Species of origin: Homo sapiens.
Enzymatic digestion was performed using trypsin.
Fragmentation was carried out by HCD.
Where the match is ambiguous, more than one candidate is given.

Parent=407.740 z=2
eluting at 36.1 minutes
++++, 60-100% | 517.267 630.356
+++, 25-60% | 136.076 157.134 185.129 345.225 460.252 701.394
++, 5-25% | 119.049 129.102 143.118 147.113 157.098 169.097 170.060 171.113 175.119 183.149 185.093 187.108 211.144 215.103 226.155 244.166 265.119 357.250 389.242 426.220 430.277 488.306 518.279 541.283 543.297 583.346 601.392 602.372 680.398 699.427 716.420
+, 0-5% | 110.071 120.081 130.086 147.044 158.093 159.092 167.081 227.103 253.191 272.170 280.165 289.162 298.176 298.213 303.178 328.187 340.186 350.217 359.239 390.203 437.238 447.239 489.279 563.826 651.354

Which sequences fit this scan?
1. LALGN(deam)GLR | 85%

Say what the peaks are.
* 143.118 = LG-CO internal
* 157.134 = a2
* 158.093 = y1-NH3
* 171.113 = LG internal
* 175.119 = y1
* 185.129 = b2
* 298.213 = b3
* 345.225 = y3
* 460.252 = y4
* 630.356 = y6
* 701.394 = y7

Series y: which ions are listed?
y1, y3, y4, y6 and y7.

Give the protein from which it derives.
Long-chain fatty acid transport protein 2 (SLC27A2, O14975), residues 335 to 342 (shared; other genes: 1).

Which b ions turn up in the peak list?
b2 and b3.

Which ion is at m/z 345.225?
m/z 345.225 = y3; the last 3 residues (GLR), charge 1+.